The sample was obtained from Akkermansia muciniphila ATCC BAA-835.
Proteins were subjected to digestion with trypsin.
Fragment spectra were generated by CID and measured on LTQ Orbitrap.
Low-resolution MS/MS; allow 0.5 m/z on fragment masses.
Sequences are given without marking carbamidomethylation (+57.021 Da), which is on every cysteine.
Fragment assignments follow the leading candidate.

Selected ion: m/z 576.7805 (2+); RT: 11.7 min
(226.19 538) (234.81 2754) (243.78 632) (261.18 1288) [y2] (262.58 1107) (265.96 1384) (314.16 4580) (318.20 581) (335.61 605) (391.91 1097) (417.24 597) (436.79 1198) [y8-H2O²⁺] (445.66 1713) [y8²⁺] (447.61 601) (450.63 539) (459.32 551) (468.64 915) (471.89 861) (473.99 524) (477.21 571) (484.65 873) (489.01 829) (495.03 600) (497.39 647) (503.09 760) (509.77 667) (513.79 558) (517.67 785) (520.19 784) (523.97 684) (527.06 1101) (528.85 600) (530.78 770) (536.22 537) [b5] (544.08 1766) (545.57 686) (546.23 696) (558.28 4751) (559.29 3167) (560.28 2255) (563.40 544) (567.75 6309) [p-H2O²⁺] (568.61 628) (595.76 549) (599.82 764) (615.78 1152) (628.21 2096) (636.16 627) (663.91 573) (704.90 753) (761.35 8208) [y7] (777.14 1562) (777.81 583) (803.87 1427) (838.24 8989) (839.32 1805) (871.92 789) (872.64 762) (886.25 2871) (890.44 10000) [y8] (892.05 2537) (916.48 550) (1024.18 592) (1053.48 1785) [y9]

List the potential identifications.
VYEGSQIDNK
Est. probability: 99%
Competing matches: none

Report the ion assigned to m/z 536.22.
The peak at m/z 536.22 comes from b5, that is, the first 5 residues (VYEGS), charge 1+.

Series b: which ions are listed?
b5.

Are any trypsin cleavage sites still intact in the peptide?
Missed cleavages: none.

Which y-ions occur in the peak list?
y2, y7, y8 and y9.